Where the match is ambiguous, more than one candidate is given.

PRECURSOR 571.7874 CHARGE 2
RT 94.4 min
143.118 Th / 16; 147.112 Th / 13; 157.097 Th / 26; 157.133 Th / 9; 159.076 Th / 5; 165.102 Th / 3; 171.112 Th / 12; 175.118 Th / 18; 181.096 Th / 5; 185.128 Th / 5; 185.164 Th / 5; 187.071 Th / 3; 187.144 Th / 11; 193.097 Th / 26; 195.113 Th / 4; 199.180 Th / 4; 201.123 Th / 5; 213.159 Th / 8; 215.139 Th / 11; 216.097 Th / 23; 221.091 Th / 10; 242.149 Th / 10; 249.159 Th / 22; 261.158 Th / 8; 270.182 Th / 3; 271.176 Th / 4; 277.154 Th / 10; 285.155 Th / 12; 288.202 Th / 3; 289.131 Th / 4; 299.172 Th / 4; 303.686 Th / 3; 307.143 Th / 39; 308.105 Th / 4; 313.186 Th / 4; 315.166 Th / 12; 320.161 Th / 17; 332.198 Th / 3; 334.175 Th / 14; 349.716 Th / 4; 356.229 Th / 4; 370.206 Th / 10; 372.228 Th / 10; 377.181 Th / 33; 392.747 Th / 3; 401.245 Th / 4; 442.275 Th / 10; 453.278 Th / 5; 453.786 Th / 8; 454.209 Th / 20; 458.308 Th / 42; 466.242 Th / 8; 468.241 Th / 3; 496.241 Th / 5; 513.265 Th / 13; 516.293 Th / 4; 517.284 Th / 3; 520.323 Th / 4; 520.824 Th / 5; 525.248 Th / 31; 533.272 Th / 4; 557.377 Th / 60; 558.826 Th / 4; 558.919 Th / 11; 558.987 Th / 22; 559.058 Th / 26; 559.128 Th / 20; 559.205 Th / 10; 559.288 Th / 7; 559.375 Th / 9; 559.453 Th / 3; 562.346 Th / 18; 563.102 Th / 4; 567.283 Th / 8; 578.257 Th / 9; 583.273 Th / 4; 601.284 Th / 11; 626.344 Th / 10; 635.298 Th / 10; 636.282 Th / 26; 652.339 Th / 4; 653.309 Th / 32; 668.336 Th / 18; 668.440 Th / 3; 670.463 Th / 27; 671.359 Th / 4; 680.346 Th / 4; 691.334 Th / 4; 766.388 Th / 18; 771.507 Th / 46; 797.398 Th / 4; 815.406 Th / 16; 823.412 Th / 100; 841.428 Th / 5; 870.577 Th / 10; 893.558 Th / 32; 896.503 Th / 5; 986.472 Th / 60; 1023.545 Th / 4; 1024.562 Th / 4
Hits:
* (carb)-LYGIQAFC(cam)K, 99%
Modified residues: carbamylation on the N-terminus and carbamidomethylation on C8 | Monoisotopic mass: 1141.5590 Da | Precursor mass error: +1.1 ppm | Intensity explained: 35% | Bond coverage: 8 of 8 | Observed mass: 1141.560 Da | Order not shown by the fragments: none
Fragment matches: [(147.112, "y1+"), (157.097, "b1+"), (289.131, "y2-H2O+"), (299.172, "internal-GIQ"), (307.143, "y2+"), (313.186, "internal-IQA"), (320.161, "b2+"), (334.175, "internal-YGI"), (370.206, "internal-GIQA"), (377.181, "b3+"), (454.209, "y3+"), (525.248, "y4+"), (636.282, "y5-NH3+"), (653.309, "y5+"), (766.388, "y6+"), (823.412, "y7+"), (986.472, "y8+")]

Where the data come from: Species of origin: Homo sapiens. Sample conditions: strain: NB4; material: cells; medium: RPMI-1640; method: label-free nanoLC-MS/MS, Q Exactive, Top10 HCD. For digestion, trypsin was used. Acquired with HCD fragmentation.